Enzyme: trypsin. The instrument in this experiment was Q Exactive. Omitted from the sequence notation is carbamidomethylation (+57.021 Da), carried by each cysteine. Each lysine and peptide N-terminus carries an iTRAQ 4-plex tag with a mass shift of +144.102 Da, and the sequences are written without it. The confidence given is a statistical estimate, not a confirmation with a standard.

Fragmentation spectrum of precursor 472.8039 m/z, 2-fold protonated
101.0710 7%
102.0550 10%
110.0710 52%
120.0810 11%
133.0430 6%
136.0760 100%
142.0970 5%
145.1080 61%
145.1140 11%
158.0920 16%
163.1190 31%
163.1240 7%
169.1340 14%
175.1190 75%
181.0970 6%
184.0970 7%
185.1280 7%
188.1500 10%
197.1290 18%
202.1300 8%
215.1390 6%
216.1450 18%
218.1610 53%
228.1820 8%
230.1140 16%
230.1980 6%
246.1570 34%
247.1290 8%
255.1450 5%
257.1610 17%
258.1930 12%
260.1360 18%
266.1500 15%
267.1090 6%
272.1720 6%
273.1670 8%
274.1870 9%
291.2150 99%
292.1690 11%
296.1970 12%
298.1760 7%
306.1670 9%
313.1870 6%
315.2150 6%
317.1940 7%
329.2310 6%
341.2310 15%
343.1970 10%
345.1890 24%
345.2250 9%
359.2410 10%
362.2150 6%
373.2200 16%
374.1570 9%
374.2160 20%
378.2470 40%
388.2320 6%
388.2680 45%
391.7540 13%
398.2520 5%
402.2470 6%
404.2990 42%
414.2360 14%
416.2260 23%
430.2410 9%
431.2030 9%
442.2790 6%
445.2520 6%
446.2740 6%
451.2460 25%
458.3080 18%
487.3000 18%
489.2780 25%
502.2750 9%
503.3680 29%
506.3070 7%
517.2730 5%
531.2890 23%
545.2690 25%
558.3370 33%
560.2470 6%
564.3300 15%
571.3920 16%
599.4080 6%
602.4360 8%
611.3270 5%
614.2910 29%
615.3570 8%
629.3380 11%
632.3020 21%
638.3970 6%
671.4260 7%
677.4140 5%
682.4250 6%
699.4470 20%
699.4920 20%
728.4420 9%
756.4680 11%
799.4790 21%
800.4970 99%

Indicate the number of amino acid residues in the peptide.
The peptide has 7 residues.

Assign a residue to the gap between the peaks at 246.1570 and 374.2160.
Taking the difference yields 128.0590, in agreement with glutamine (Q), residue mass 128.0586.

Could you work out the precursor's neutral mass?
The calculation (m/z − 1.00728) × 2 returns 943.593 Da.

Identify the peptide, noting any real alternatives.
TQIAIVR - very high, 99%

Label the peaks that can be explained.
175.12  y1 +R
274.19  y2 +V
458.31  y4 +AI
571.39  y5 +I
699.45  y6 +Q
246.16  b1 +T
374.22  b2 +Q
487.30  b3 +I
558.34  b4 +A
671.43  b5 +I
158.09  y1-NH3
257.16  y2-NH3
682.43  y6-NH3
218.16  a1
101.07  immonium Q
145.11  intact tag